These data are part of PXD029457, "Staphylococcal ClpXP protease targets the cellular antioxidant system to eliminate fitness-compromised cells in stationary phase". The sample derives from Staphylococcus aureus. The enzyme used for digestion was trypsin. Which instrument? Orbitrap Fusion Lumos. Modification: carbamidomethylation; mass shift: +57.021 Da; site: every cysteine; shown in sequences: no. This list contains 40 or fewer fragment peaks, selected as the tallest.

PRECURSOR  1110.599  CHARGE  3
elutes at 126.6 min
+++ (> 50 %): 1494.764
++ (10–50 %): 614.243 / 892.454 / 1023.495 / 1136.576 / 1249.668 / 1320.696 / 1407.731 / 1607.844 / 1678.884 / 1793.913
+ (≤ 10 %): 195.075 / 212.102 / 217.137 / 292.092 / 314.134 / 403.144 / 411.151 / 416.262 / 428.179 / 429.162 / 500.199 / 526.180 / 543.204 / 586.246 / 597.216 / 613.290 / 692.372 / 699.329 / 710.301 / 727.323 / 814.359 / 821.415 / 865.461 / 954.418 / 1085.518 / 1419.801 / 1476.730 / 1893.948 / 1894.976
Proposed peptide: MIALDLHAPQIQGFFDIPIDHLM(+15.99)GVPILAK (confidence 60%); or another sequence or form (confidence 40%)
Labelled peaks: 1893.948 b17-NH3; 865.461 b8; 1419.801 y13; 217.137 a2
Likely also present: NPDTDAISSAIIMAEFEQLR (2+), giving 212.102 b2; 416.262 y3; 428.179 b4; 543.204 b5; 614.243 b6; 692.372 y5; 727.323 b7; 814.359 b8; 821.415 y6; 892.454 y7; 1023.495 y8; 1085.518 b11; 1136.576 y9; 1249.668 y10; 1320.696 y11; 1407.731 y12; 1494.764 y13; 1607.844 y14; 1678.884 y15; 1793.913 y16